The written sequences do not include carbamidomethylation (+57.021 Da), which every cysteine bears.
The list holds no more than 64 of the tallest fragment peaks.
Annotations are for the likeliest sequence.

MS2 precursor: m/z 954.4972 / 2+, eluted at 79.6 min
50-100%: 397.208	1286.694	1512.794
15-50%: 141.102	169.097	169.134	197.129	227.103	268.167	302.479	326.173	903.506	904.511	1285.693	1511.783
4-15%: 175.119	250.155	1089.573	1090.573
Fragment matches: y1 = 175.119, y8 = 903.506, y10 = 1089.573, y12 = 1285.693, y14 = 1511.783, b2 = 169.097, b3 = 268.167, b4 = 397.208, b3-H2O = 250.155, a2 = 141.102, int(PV-CO) = 169.134, int(PV) = 197.129, int(EP) = 227.103, int(PVE) = 326.173, y8 isotope = 904.511, y10 isotope = 1090.573
Candidate: APVEPEPVADGATVLTWR
Est. probability: 90%
PTMs: none; Mass error: +0.5 ppm; Matched intensity: 70%; Bond coverage: 7 of 17; Residues whose order the peaks leave open: A1-P2, P5-E6, P7-V8, A9-D10, G11-W17

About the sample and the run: The material is from Microbacterium sp. Sample conditions: strain: HG3. Protein cleavage by trypsin. Note that the instrument was Q Exactive HF.